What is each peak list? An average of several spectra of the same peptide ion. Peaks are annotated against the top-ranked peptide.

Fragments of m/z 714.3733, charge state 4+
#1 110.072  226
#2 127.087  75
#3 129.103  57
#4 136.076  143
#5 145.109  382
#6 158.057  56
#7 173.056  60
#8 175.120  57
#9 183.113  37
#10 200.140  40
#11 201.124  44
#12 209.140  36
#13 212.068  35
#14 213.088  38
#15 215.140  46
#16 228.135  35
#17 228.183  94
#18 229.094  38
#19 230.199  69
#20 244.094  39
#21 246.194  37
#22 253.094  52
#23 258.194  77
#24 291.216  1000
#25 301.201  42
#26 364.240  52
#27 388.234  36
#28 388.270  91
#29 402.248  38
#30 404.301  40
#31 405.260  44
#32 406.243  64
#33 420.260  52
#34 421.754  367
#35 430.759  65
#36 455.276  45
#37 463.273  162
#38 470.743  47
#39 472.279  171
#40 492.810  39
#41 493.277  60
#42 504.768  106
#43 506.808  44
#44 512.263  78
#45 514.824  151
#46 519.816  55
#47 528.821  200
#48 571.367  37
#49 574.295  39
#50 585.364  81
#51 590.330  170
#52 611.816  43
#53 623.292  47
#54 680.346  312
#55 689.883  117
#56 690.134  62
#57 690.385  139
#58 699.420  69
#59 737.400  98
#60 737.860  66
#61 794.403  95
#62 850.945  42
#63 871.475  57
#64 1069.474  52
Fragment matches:
m/z 291.216: y1
m/z 406.243: y2
m/z 493.277: y3
m/z 590.330: y4
m/z 737.400: y5
m/z 504.768: y7 2+
m/z 611.816: y9 2+
m/z 680.346: y10 2+
m/z 737.860: y11 2+
m/z 794.403: y12 2+
m/z 850.945: y13 2+
m/z 258.194: b1
m/z 470.743: b5 2+
m/z 388.234: y2-H2O
m/z 455.276: b3-H3PO4
m/z 364.240: b4-H3PO4 2+
m/z 421.754: b5-H3PO4 2+
m/z 472.279: b6-H3PO4 2+
m/z 512.263: b6-H2O 2+
m/z 528.821: b7-H3PO4 2+
m/z 585.364: b8-H3PO4 2+
m/z 699.420: b10-H3PO4 2+
m/z 230.199: a1
m/z 689.883: precursor-H3PO4 4+
m/z 215.140: int TL
m/z 253.094: int DH
m/z 110.072: imm(H)
m/z 145.109: cleaved tag
m/z 690.134: precursor-H3PO4 4+ iso1
m/z 690.385: precursor-H3PO4 4+ iso2
Proposed sequence: (itraq4)-IQS(ph)K(itraq4)DTLIIDHVDRDFPSDK(itraq4)
Conf.: high
Close rivals: none in contention
Explained intensity: 69%; Backbone bonds with an ion: 13 of 19; Order not fixed by the main ion series: Q2-D5, T6-L7, V12-D13, R14-D15

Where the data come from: organism=Plasmodium falciparum. Precursors were fragmented using HCD.